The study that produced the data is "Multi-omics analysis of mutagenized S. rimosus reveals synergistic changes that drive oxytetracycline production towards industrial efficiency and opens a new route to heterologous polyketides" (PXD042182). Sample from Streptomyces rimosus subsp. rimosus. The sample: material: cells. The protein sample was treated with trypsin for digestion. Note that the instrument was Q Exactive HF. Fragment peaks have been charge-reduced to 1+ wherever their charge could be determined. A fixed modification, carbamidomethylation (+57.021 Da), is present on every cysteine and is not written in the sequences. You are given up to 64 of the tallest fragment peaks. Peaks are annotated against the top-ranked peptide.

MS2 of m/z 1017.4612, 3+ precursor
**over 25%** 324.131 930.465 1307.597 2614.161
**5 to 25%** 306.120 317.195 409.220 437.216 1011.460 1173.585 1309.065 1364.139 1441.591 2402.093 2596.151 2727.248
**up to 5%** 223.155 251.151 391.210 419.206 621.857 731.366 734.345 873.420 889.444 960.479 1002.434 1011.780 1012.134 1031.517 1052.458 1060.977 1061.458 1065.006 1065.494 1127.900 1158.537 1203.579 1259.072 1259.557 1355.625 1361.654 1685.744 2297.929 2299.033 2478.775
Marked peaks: 223.155: internal HL-CO, 251.151: internal HL, 306.120: b(3)-H2O+, 317.195: y(3)+, 324.131: b(3)+, 409.220: a(4)+, 419.206: b(4)-H2O+, 437.216: b(4)+, 734.345: y(8)+, 930.465: y(10)+, 1002.434: b(20)-H2O++, 1011.460: parent-H2O+++, 1011.780: parent-NH3+++, 1052.458: b(21)-NH3++, 1060.977: b(21)++, 1065.006: y(22)++, 1173.585: y(13)+, 1259.072: y(26)++, 1307.597: y(27)++, 1355.625: y(28)-NH3++, 1364.139: y(28)++, 2299.033: b(23)-H2O+, 2402.093: y(25)+, 2596.151: y(27)-H2O+, 2614.161: y(27)+, 2727.248: y(28)+
Peptide candidates: {"EGHLPDSGEGRPGQSEEDGSVPVSSGADAAR": 0.90}
Formula: C122H192N40O52 | Backbone bonds with an ion: 9 of 30 | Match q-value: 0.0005 | Source protein: Metabolite transport protein CsbC (csbC2, A0ABY3ZAZ7) | Location: 452-482 | Species: Streptomyces rimosus